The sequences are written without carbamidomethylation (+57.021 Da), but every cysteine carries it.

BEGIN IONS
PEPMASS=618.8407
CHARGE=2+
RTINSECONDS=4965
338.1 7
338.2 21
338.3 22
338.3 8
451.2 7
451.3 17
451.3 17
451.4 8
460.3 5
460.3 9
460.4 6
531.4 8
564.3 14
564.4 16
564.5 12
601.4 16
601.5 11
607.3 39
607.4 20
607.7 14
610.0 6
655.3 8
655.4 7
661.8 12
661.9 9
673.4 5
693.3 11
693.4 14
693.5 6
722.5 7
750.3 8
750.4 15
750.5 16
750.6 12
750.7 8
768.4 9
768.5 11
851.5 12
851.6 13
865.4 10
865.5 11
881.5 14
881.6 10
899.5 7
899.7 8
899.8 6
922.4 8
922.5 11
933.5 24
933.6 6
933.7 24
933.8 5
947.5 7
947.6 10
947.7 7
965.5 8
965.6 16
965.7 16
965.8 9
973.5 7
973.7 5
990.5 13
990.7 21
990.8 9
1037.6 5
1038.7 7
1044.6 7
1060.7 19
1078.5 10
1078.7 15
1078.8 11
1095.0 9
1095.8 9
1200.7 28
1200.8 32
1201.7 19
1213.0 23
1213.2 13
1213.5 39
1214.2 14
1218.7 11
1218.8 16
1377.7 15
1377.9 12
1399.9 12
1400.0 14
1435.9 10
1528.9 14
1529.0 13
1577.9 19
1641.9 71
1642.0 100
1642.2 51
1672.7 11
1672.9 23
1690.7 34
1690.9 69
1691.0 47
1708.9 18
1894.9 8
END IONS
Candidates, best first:
1. GTINTWLIYR	90%
Modifications: none; Elemental formula: C58H89N15O15; Mass error: +0.5 ppm; Share of listed intensity explained: 13%; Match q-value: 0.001; Specificity: one end was not made by the enzyme; Order taken from the database: G1-T2, Y9-R10
Peak labels: 338.3 y2; 451.3 y3; 564.4 y4; 610.0 parent-H2O(2+); 655.3 b6-H2O; 673.4 b6; 750.5 y5; 768.5 b7-H2O; 851.6 y6; 881.5 b8-H2O; 899.7 b8; 947.6 y7-H2O; 965.7 y7; 1044.6 b9-H2O; 1060.7 y8-H2O; 1078.7 y8

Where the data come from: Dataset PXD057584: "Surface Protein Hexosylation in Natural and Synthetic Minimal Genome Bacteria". Species in the dataset: Mycoplasmoides genitalium G37 and Mycoplasma mycoides subsp. capri str. GM12. Cleavage enzyme: trypsin. Mass spectrometer: LTQ Orbitrap Velos Pro. Fragment masses are of low resolution, good to about 0.5 m/z.